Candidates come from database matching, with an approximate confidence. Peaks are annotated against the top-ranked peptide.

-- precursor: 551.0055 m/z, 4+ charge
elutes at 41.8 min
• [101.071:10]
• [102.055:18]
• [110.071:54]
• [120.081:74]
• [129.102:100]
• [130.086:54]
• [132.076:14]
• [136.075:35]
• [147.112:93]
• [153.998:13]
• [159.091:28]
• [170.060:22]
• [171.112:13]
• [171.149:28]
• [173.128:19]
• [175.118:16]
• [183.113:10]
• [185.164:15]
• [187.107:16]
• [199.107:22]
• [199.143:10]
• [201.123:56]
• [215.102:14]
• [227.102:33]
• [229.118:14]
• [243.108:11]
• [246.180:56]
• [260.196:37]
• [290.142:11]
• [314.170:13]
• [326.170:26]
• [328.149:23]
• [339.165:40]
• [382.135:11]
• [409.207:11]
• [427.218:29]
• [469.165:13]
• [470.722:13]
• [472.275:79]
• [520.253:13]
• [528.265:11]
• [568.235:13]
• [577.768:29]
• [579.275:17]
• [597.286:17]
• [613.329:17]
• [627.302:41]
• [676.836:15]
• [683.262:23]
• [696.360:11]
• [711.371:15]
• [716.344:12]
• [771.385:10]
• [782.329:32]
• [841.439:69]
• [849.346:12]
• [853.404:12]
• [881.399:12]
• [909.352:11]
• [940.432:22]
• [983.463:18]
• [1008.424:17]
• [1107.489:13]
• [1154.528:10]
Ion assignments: 147.112 = y1 +K, 246.180 = y2 +V, 472.275 = y4 +PE, 716.344 = y6 +ED, 853.404 = y7 +H, 940.432 = y8 +S, 470.722 = y8++, 520.253 = y9++ +V, 1154.528 = y10 +D, 577.768 = y10++, 627.302 = y11++ +V, 676.836 = y12++ +V, 199.107 = b2 +TP, 328.149 = b3 +E, 427.218 = b4 +V, 528.265 = b5 +T, 849.346 = b7 +C(cys)V, 129.102 = y1-H2O, 130.086 = y1-NH3, 409.207 = b4-H2O, 171.112 = a2, 314.170 = internal VVD, 326.170 = internal PEV, 382.135 = internal HED, 469.165 = internal SHED, 102.055 = imm E, 110.071 = imm H
Call: TPEVTC(cys)VVVDVSHEDPEVK, 85%
Elemental formula: C92H149N23O35S2
Theoretical neutral mass: 2200.0028 Da
Precursor mass error: -4.5 ppm
Bond coverage: 14 of 18
Residues the ladder does not order: T1-P2, C6-V7, E14-D15, P16-E17

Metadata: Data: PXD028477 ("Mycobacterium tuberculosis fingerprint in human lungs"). Organisms in this study: Homo sapiens and Mycobacterium tuberculosis H37Rv. EBC lyophilised; 35 µg protein in 5% SDS, TCEP/chloroacetamide, S-Trap trypsin digestion; nanoLC C18 50 cm, 60 min gradient, Q Exactive HF-X DDA top12 HCD; Mascot search against human and M. tuberculosis H37Rv. Conditions of this sample: material: exhaled breath condensate; extract: total protein, trypsin digest. Proteins were digested with trypsin. Tandem mass spectra were obtained on Q Exactive HF-X.